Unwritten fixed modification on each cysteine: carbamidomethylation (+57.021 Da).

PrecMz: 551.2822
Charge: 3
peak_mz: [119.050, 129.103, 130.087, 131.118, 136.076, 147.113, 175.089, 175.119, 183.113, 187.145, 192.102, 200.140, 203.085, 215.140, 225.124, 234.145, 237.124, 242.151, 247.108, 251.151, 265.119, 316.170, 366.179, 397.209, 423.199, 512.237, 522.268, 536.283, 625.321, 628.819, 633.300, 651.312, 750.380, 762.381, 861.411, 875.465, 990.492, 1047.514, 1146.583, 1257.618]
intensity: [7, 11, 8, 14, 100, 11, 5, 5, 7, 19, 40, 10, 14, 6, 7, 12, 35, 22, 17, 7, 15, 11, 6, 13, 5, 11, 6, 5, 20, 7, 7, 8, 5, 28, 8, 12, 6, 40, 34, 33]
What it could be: {"YTLQVGDLHLDYSK": "99%"}
Modifications: none
Chemical formula: C75H114N18O24
Calculated mass: 1650.8253 Da
Mass error: -0.3 ppm
Protein: Glucose-6-phosphate isomerase (pgi, A0ABY3Z9F7)
Protein positions: 43-56
Stretches of unproven order: Y1-T2, L3-Q4
Peaks accounted for:
129.103: y1-18
130.087: y1-17
136.076: immonium Y
147.113: y1
187.145: int TL-28
215.140: int TL
234.145: y2
237.124: a2
242.151: int LQ
247.108: b2-18
251.151: int LH
265.119: b2
366.179: int DLH
397.209: y3
423.199: int GDLH
512.237: y4
625.321: y5
628.819: y11-18(2+)
762.381: y6
875.465: y7
990.492: y8
1047.514: y9
1146.583: y10
1257.618: y11-17

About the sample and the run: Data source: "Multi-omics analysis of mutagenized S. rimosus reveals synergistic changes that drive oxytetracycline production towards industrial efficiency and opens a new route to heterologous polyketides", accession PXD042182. The biological source of the sample is Streptomyces rimosus subsp. rimosus. The sample: material: cells. The protease here was trypsin. Measured on Q Exactive HF. Note that fragments of known charge are reported as if singly charged.